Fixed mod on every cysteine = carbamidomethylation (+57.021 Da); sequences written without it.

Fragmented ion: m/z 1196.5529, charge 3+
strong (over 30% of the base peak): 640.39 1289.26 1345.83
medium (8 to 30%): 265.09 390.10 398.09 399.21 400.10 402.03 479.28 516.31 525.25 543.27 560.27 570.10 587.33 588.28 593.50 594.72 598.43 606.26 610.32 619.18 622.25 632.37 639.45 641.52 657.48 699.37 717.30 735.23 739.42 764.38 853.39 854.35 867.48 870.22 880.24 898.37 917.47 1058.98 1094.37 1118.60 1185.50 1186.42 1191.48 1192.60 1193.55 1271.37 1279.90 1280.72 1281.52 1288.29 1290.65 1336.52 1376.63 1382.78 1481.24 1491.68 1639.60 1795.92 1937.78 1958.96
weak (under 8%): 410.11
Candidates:
1. DGSCSVEYIPYEAGTYSLNVTYGGHQVPGSPFK[Label:13C(6)15N(2)] (99%)
Molecular formula: C154[13C]6H231N37[15N]2O53S; Share of listed intensity explained: 55%; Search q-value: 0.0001; Protein match: Filamin-A (FLNA, P21333); Neutral mass: 3586.637 Da; Residues whose order the peaks leave open: D1-V6, P10-A13, G14-T15, S17-V20, G23-H25, G29-S30, P31-K33
Assigned peaks:
m/z 399.21: y3
m/z 402.03: b4-H2O
m/z 525.25: y5-H2O
m/z 543.27: y5
m/z 588.28: b6-H2O
m/z 606.26: b6
m/z 622.25: y6-H2O
m/z 640.39: y6
m/z 641.52: y6 isotope
m/z 717.30: b7-H2O
m/z 735.23: b7
m/z 739.42: y7
m/z 867.48: y8
m/z 880.24: b8-H2O
m/z 898.37: b8
m/z 1058.98: y20++
m/z 1094.37: y21++ or b20-H2O++
m/z 1118.60: y11
m/z 1281.52: y12
m/z 1289.26: y24++
m/z 1345.83: y25++
m/z 1382.78: y13
m/z 1491.68: y27++
m/z 1795.92: y17
m/z 1958.96: y18

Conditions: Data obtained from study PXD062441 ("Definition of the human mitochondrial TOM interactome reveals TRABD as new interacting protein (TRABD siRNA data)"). Sample species: Homo sapiens. The sample: strain: HEK293 Flp-In T-REx; material: whole cell lysate; medium: SILAC DMEM high glucose with 10% dialyzed FBS; time: 72 h after siRNA transfection; silac mix: TRABD siRNA versus non-targeting siRNA. Digestion was done with trypsin. Acquisition details: instrument Orbitrap Ascend, fragmentation HCD. MS2 resolution: low (0.5 m/z tolerance).